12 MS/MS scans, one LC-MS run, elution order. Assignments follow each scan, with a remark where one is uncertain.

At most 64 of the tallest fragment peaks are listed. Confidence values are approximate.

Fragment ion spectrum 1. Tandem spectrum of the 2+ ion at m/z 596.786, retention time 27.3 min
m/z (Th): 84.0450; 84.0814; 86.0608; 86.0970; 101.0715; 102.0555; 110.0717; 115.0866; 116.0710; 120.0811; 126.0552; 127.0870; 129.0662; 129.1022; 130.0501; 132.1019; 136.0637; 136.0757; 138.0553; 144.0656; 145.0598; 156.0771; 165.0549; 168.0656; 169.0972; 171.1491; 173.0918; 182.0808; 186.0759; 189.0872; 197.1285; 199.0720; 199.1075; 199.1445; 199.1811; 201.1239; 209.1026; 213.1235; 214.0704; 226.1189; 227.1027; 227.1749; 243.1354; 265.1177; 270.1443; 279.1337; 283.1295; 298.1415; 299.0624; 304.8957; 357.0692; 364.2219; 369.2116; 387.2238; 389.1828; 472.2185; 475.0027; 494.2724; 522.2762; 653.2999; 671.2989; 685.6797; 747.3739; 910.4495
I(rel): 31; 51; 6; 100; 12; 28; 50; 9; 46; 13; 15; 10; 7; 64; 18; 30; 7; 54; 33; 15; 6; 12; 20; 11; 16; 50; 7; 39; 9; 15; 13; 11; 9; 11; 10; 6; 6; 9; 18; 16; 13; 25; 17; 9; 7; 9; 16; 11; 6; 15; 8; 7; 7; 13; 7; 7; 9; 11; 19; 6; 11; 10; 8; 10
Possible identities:
#1 VVDAHPQYTY: 0.85
#2 none of these: 0.15
Molecular formula: C55H77N13O17 | Calculated monoisotopic mass: 1191.5560 Da | Neutral mass: 1191.557 Da | Residues the ladder does not order: D3-H5, P6-Q7
Peaks accounted for: {"182.0808": "y1", "283.1295": "y2", "671.2989": "y5", "199.1445": "b2", "522.2762": "b5", "747.3739": "b7", "910.4495": "b8", "265.1177": "y2-H2O", "653.2999": "y5-H2O", "171.1491": "a2", "494.2724": "a5", "389.1828": "internal PQY", "84.0450": "Imm-Q-NH3", "101.0715": "Imm-Q", "110.0717": "Imm-H", "136.0757": "Imm-Y"}

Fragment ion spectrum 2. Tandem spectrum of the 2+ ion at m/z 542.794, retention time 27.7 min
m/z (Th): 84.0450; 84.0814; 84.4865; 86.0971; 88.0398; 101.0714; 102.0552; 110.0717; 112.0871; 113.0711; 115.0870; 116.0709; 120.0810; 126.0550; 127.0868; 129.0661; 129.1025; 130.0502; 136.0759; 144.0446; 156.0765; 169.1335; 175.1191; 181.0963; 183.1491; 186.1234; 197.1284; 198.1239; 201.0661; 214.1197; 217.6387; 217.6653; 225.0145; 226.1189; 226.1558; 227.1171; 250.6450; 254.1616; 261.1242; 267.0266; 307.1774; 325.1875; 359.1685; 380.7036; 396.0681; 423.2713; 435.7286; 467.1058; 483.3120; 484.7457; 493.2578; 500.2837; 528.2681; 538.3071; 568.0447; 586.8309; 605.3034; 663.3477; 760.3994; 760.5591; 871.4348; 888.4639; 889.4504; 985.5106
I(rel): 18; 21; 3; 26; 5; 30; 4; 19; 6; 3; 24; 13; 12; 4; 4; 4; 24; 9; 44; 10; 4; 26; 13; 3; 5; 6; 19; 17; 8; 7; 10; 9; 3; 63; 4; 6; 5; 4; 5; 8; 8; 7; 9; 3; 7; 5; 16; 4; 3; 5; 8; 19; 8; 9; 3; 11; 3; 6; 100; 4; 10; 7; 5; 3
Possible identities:
#1 VPQPYPVER: 0.95
Molecular formula: C50H77N13O14 | Calculated monoisotopic mass: 1083.5713 Da | Neutral mass: 1083.573 Da | Residues the ladder does not order: P6-E8
Peaks accounted for: {"175.1191": "y1", "500.2837": "y4", "250.6450": "y4^2", "663.3477": "y5", "760.3994": "y6", "380.7036": "y6^2", "888.4639": "y7", "985.5106": "y8", "493.2578": "y8^2", "197.1284": "b2", "325.1875": "b3", "871.4348": "y7-NH3", "435.7286": "y7-H2O^2", "484.7457": "y8-NH3^2", "307.1774": "b3-H2O", "169.1335": "a2", "84.0450": "Imm-E-H2O", "101.0714": "Imm-Q", "102.0552": "Imm-E", "112.0871": "Imm-R-NH3", "136.0759": "Imm-Y"}

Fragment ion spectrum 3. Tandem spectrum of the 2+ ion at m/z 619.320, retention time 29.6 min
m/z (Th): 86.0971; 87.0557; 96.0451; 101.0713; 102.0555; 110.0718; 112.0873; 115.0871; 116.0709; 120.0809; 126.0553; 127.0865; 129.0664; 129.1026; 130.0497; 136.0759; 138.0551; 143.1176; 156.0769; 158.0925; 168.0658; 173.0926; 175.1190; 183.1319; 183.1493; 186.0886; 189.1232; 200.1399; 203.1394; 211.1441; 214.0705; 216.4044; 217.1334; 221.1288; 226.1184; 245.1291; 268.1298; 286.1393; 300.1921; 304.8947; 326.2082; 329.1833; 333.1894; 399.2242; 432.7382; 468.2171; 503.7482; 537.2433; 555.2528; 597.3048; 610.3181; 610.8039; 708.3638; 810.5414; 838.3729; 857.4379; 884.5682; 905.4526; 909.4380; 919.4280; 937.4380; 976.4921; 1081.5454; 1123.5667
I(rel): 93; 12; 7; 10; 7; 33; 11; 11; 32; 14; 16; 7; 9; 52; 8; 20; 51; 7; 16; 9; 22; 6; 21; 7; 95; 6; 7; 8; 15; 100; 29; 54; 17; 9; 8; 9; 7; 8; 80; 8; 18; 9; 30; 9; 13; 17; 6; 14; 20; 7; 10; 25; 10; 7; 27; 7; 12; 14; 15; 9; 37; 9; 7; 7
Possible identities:
#1 PFERFVETGR: 0.95
Molecular formula: C56H84N16O16 | Calculated monoisotopic mass: 1236.6251 Da | Neutral mass: 1236.625 Da | Residues the ladder does not order: P1-F2, F5-E7
Peaks accounted for: {"175.1190": "y1", "333.1894": "y3", "708.3638": "y6", "432.7382": "y7^2", "245.1291": "b2", "905.4526": "b7", "503.7482": "b8^2", "158.0925": "y1-NH3", "976.4921": "y8-NH3", "1123.5667": "y9-NH3", "217.1334": "a2", "610.3181": "p-H2O^2", "610.8039": "p-NH3^2", "102.0555": "Imm-E", "112.0873": "Imm-R-NH3", "120.0809": "Imm-F"}

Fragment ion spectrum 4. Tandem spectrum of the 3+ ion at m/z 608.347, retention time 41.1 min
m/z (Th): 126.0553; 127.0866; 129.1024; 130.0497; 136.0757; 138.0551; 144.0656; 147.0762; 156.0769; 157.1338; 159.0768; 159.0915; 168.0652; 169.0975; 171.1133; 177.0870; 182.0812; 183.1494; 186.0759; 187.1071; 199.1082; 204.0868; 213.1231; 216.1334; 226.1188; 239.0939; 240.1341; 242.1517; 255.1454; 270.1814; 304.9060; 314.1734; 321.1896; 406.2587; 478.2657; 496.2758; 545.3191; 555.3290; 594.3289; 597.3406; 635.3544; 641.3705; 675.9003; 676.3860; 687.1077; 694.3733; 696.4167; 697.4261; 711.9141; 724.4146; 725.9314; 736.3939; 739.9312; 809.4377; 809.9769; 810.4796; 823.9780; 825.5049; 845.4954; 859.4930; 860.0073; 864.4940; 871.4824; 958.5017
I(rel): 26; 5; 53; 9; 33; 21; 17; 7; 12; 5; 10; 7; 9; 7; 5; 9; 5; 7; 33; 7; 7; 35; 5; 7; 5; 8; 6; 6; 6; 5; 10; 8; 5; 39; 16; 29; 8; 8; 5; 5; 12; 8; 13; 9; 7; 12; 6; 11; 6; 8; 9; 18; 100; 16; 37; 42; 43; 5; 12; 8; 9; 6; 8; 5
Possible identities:
#1 TRIQAALAQRLQAGPAAS: 0.90
Molecular formula: C77H135N27O24 | Calculated monoisotopic mass: 1822.0173 Da | Neutral mass: 1822.019 Da | Residues the ladder does not order: T1-A6, L7-R10, L11-Q12, A13-G14, P15-A16
Peaks accounted for: {"177.0870": "y2", "641.3705": "b6", "321.1896": "b6^2", "555.3290": "b10^2", "675.9003": "b12^2", "739.9312": "b14^2", "823.9780": "b16^2", "859.4930": "b17^2", "159.0768": "y2-H2O", "226.1188": "internal AGP", "240.1341": "internal PAA"}

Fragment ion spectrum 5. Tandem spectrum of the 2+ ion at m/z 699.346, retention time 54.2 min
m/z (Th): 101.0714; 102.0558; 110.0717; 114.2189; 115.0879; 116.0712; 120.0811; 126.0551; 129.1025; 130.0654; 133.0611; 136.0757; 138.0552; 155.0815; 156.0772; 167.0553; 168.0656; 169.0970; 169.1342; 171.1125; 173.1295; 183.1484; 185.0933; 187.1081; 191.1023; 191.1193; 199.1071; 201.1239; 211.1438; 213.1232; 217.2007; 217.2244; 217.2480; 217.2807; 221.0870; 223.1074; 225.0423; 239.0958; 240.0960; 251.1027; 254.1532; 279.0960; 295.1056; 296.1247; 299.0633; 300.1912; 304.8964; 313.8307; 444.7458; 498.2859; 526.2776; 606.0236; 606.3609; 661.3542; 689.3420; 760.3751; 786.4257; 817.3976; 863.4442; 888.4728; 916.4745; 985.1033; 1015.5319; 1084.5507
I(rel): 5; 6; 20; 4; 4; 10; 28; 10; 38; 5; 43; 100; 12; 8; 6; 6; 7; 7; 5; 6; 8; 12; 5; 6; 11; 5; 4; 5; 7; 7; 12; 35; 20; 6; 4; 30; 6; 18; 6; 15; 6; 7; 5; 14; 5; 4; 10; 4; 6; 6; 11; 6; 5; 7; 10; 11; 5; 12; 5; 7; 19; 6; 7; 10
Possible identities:
#1 FAIGHYAGVVSYN: 0.99
Molecular formula: C66H92N16O18 | Calculated monoisotopic mass: 1396.6776 Da | Neutral mass: 1396.677 Da | Residues the ladder does not order: F1-H5
Peaks accounted for: {"133.0611": "y1", "296.1247": "y2", "526.2776": "b5", "689.3420": "b6", "760.3751": "b7", "817.3976": "b8", "916.4745": "b9", "1015.5319": "b10", "279.0960": "y2-NH3", "1084.5507": "b11-H2O", "191.1193": "a2", "498.2859": "a5", "888.4728": "a9", "169.0970": "internal VS-H2O", "171.1125": "internal IG", "187.1081": "internal VS", "223.1074": "internal SY-CO", "251.1027": "internal SY", "110.0717": "Imm-H", "120.0811": "Imm-F", "136.0757": "Imm-Y"}

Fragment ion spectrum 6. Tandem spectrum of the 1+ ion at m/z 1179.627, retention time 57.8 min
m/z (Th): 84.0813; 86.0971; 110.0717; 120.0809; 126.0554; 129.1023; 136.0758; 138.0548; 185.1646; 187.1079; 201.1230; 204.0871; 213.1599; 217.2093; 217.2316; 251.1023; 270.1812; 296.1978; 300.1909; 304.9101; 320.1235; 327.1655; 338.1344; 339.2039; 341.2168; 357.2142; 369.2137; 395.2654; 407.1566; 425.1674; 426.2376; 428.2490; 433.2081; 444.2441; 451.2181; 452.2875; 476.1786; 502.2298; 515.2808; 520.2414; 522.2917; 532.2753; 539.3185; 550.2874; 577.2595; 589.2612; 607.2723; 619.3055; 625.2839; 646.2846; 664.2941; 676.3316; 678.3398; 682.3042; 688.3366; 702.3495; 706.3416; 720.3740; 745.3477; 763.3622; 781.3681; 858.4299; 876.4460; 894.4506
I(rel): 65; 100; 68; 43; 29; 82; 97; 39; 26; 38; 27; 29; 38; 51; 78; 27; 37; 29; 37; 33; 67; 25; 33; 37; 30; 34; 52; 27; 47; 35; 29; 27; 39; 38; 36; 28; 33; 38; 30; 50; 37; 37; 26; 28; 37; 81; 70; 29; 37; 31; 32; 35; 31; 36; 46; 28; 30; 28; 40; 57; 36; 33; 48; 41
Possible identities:
#1 LVSSYSSLGVAP: 0.70
#2 LVSSYSSGLVAP: 0.20
Neutral mass: 1178.620 Da
Peaks accounted for (top candidate): {"187.1079": "y2", "213.1599": "b2", "300.1909": "b3", "550.2874": "b5", "894.4506": "b9", "619.3055": "b6-H2O", "706.3416": "b7-H2O", "876.4460": "b9-H2O", "185.1646": "a2", "522.2917": "a5", "86.0971": "Imm-L/I", "136.0758": "Imm-Y"}

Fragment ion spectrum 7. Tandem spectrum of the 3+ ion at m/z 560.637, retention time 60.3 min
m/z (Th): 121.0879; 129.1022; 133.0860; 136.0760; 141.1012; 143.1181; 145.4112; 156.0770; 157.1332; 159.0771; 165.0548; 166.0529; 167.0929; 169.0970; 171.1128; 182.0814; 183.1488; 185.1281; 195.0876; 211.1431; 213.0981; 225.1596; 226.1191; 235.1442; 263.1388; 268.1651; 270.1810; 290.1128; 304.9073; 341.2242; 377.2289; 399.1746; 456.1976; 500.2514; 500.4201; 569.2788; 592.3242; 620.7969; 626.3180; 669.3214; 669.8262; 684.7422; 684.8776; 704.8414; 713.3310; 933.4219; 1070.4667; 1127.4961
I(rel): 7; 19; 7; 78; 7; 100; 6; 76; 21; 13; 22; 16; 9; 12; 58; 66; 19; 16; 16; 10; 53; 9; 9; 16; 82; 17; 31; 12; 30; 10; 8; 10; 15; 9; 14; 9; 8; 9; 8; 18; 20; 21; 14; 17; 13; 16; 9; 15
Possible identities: no peptide assigned
Neutral mass: 1678.889 Da
Some peaks fit a peptide that may have been co-isolated: GLVAPLGHGYSGLGWGH (3+), giving y1 156.0770, b2 171.1128, y2 213.0981, b3 270.1810, y3 399.1746, y4 456.1976, y5 569.2788, y9 933.4219, y11 1127.4961

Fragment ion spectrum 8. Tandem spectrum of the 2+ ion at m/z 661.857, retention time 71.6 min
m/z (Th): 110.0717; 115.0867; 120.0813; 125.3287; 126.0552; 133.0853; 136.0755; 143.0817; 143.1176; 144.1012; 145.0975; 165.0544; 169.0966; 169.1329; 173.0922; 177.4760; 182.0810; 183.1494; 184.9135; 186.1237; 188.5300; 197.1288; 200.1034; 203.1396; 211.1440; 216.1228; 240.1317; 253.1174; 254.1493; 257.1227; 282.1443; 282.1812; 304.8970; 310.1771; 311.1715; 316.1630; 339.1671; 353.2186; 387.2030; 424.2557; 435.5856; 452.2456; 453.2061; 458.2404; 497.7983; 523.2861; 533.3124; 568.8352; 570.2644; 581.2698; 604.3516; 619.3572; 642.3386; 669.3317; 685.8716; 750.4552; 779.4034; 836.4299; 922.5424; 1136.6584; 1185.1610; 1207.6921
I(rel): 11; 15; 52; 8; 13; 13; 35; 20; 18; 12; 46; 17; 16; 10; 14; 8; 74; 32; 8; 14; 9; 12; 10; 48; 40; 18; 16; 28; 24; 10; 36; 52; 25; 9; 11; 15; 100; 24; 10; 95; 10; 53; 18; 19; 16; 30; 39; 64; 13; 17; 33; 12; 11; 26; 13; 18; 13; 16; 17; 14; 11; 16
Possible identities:
#1 (pyro)-QGIGIAQQGANVLA: 0.95
Molecular formula: C57H95N17O19 | Calculated monoisotopic mass: 1321.6990 Da | Neutral mass: 1321.699 Da | Residues the ladder does not order: Q1-I3, A10-V12, L13-A14
Peaks accounted for: {"203.1396": "y2", "282.1443": "b3", "339.1671": "b4", "452.2456": "b5", "523.2861": "b6", "779.4034": "b8", "836.4299": "b9", "254.1493": "a3", "311.1715": "a4", "424.2557": "a5", "257.1227": "internal QGA"}

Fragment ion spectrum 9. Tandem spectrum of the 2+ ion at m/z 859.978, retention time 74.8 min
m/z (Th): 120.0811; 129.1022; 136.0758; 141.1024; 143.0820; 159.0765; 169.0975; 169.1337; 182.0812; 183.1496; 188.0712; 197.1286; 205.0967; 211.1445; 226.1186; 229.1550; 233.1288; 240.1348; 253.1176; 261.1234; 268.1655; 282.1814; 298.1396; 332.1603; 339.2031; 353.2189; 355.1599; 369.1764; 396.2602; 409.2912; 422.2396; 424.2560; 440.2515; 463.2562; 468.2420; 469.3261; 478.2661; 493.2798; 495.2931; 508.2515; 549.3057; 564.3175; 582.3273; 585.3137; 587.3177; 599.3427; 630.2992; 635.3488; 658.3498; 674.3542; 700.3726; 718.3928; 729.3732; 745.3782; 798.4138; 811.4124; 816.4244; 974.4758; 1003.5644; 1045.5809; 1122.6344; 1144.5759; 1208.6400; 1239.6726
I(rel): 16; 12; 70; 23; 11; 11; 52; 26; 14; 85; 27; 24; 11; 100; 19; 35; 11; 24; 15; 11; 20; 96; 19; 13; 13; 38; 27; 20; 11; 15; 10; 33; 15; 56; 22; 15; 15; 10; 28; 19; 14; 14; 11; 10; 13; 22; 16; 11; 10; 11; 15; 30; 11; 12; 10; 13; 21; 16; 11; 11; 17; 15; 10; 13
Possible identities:
#1 AAPAVTYAAAPAVAKIAY: 0.50
#2 none of these: 0.50
Neutral mass: 1717.941 Da
Peaks accounted for: {"182.0812": "y1", "253.1176": "y2", "143.0820": "b2", "240.1348": "b3", "674.3542": "b7", "745.3782": "b8", "816.4244": "b9", "493.2798": "b6-H2O", "798.4138": "b9-H2O", "136.0758": "Imm-Y"}

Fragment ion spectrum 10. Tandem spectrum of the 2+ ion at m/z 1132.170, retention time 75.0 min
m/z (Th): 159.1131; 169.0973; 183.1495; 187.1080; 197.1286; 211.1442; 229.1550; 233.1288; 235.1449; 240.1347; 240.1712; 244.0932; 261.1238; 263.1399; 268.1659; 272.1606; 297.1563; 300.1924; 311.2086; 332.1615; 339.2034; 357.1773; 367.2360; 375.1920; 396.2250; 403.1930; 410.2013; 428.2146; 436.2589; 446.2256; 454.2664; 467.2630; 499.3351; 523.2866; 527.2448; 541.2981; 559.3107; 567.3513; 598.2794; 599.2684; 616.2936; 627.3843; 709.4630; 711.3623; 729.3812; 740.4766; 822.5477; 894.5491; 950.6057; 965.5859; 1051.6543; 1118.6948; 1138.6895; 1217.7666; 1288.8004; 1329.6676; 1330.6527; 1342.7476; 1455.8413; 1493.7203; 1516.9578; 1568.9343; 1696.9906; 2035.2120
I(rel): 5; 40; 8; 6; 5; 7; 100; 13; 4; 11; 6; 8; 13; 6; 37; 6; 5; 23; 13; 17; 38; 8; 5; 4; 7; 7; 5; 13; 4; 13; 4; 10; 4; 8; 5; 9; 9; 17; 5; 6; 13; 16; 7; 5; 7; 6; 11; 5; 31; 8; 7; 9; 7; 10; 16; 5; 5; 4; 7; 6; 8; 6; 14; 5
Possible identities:
#1 SSSIALSTPIIKSGIIGAPAVAPL: 0.90
Molecular formula: C103H179N25O31 | Calculated monoisotopic mass: 2262.3199 Da | Neutral mass: 2262.325 Da | Residues the ladder does not order: S1-I4, S7-T8, P9-G14, G17-A18, P19-V21, P23-L24
Peaks accounted for: {"229.1550": "y2", "300.1924": "y3", "567.3513": "y6", "1516.9578": "y16", "375.1920": "b4", "446.2256": "b5", "559.3107": "b6", "1342.7476": "b14", "1455.8413": "b15", "1568.9343": "b16", "1696.9906": "b18", "211.1442": "y2-H2O", "1288.8004": "y14-H2O", "244.0932": "b3-H2O", "357.1773": "b4-H2O", "428.2146": "b5-H2O", "541.2981": "b6-H2O", "729.3812": "b8-H2O", "240.1347": "internal APA", "268.1659": "internal PAV", "272.1606": "internal SIA", "297.1563": "internal GAPA", "339.2034": "internal IGAP", "436.2589": "internal PAVAP"}

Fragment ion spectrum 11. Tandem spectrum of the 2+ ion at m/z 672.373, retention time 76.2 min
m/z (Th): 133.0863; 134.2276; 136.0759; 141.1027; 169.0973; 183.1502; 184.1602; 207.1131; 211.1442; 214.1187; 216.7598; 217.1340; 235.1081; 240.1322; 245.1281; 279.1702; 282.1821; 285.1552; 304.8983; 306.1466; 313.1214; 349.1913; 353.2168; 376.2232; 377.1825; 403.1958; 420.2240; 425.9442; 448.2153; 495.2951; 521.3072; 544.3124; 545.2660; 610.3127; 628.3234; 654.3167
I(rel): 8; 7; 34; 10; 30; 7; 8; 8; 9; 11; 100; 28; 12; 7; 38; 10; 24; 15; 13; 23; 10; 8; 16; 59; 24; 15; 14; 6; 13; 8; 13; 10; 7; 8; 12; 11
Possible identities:
#1 AAYAAPIAAPAPFL: 0.98
Molecular formula: C66H98N14O16 | Calculated monoisotopic mass: 1342.7285 Da | Neutral mass: 1342.731 Da | Residues the ladder does not order: A1-Y3, I7-A9, P10-A11, F13-L14
Peaks accounted for: {"279.1702": "y2", "376.2232": "y3", "544.3124": "y5", "306.1466": "b3", "377.1825": "b4", "448.2153": "b5", "545.2660": "b6", "420.2240": "a5", "240.1322": "internal AAP", "282.1821": "internal API", "353.2168": "internal AAPI", "403.1958": "internal YAAP", "521.3072": "internal PIAAPA", "136.0759": "Imm-Y"}

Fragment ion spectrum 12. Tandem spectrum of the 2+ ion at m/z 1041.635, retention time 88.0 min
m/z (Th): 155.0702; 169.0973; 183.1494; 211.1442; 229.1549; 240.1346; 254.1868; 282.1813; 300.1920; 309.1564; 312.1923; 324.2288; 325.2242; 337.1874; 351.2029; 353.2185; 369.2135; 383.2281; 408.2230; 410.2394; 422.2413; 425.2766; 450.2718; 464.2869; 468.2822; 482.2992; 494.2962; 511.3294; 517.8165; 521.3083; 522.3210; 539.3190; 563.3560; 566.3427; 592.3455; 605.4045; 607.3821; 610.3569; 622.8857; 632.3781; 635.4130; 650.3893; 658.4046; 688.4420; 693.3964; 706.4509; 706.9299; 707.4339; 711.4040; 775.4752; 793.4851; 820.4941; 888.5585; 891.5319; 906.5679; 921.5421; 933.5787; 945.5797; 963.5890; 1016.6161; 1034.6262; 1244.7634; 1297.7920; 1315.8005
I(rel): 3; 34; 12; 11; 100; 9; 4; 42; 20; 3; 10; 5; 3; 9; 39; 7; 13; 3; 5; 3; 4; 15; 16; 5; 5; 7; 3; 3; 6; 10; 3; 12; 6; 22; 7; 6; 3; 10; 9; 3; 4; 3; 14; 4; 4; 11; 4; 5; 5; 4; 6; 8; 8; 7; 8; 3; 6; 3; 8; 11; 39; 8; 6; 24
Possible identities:
#1 TPILPLASIGAPIAPALSVAPL: 0.99
Molecular formula: C99H168N22O26 | Calculated monoisotopic mass: 2081.2500 Da | Neutral mass: 2081.255 Da | Residues the ladder does not order: T1-I3, P5-L6, P12-I13, P15-V19, P21-L22
Peaks accounted for: {"229.1549": "y2", "300.1920": "y3", "312.1923": "b3", "425.2766": "b4", "635.4130": "b6", "706.4509": "b7", "793.4851": "b8", "906.5679": "b9", "963.5890": "b10", "1034.6262": "b11", "1244.7634": "b13", "1315.8005": "b14", "211.1442": "y2-H2O", "282.1813": "y3-H2O", "468.2822": "y5-H2O", "820.4941": "y9-H2O", "933.5787": "y10-H2O", "688.4420": "b7-H2O", "775.4752": "b8-H2O", "888.5585": "b9-H2O", "945.5797": "b10-H2O", "1016.6161": "b11-H2O", "1297.7920": "b14-H2O", "169.0973": "internal AP", "240.1346": "internal APA", "324.2288": "internal PIL", "353.2185": "internal APIA", "369.2135": "internal PLAS", "450.2718": "internal PIAPA", "482.2992": "internal PLASI", "539.3190": "internal PLASIG", "563.3560": "internal PIAPAL", "605.4045": "internal PILPLA"}

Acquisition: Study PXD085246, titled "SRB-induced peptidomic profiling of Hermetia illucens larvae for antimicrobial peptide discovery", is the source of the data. The biological source of the sample is Hermetia illucens. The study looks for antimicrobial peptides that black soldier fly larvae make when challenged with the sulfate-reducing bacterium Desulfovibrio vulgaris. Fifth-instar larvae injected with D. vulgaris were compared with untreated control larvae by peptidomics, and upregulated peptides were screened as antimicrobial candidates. Sample details: material: whole larvae; time: fifth-instar larvae, 24 h after challenge; treatment: untreated control; extract: 8 M urea lysate, ultrafiltration filtrate (peptides). Enzyme: none (no digestion step). MS instrument: Q Exactive HF-X | fragmentation: HCD.